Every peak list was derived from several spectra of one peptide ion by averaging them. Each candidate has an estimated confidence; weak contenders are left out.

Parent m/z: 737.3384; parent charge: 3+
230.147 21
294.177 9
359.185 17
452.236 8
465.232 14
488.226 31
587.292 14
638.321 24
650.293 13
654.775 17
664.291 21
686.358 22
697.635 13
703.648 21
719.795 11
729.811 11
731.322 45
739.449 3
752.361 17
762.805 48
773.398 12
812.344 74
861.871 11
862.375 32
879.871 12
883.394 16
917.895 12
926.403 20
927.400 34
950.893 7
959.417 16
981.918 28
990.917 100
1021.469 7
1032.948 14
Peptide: TKEEVVSEC(cam)QHMNWGTFK
Confidence in the match: very strong, 99%
Lower-ranked matches: none in contention
Molecular formula: C95H144N26O31S2; Calculated monoisotopic mass: 2208.9932 Da; Bonds covered: 13 of 17
Fragment matches: 230.147 b2; 294.177 y2; 359.185 b3; 452.236 y4; 488.226 b4; 587.292 b5; 638.321 y5; 654.775 y10++; 664.291 b11++; 686.358 b6; 703.648 y17+++; 729.811 b12++; 731.322 prec-H2O+++; 752.361 y6; 762.805 y12++; 773.398 b7; 812.344 y13++; 861.871 y14++; 879.871 b14++; 883.394 y7; 917.895 y15-NH3++; 926.403 y15++; 981.918 y16-H2O++; 990.917 y16++

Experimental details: Sample origin: Zea mays. These are CID spectra.